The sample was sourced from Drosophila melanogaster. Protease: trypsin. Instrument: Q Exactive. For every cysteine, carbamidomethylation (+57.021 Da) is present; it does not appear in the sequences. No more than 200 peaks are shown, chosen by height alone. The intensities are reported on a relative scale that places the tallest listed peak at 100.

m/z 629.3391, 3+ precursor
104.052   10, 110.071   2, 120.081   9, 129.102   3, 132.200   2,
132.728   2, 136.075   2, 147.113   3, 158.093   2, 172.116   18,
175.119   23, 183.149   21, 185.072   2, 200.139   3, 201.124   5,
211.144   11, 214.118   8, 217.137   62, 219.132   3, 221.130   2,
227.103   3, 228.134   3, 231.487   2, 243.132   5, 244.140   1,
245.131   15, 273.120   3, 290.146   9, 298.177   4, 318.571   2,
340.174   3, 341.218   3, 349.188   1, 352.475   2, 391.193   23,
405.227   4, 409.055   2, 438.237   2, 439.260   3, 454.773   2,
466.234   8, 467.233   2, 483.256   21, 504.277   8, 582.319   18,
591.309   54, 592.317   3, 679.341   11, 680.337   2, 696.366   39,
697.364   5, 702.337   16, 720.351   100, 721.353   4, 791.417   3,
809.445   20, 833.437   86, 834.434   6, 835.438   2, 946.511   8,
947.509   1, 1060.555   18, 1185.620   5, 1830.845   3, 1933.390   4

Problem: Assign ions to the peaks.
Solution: 175.12 = y1 +R, 290.15 = y2 +D, 391.19 = y3 +T, 504.28 = y4 +L, 591.31 = y5 +S, 720.35 = y6 +E, 833.44 = y7 +I, 946.51 = y8 +I, 1060.56 = y9 +N, 245.13 = b2 +MI, 158.09 = y1-NH3, 273.12 = y2-NH3, 702.34 = y6-H2O, 217.14 = a2, 183.15 = IP-CO internal, 200.14 = NI-CO internal, 201.12 = IS internal, 211.14 = IP internal, 214.12 = NV internal, 228.13 = NI internal, 243.13 = IE internal, 298.18 = PIS internal, 341.22 = NII internal, 483.26 = PISAN internal, 104.05 = immonium M, 592.32 = y5 isotope, 721.35 = y6 isotope, 834.43 = y7 isotope, 835.44 = y7 2nd isotope, 947.51 = y8 isotope

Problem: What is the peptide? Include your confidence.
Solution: MIPISANVNIIESLTDR
Probability correct: 0.99

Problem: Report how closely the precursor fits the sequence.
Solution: Calculated m/z: 629.3399; error: -1.3 ppm.

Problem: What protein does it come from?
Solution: Male fertility factor kl3 (kl-3, A8Y5B7), residues 3517 to 3533.

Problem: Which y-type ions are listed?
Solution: y1, y2, y3, y4, y5, y6, y7, y8 and y9.

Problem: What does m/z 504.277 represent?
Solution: m/z 504.277 is labelled y4, which refers to the last 4 residues (LTDR), charge 1+.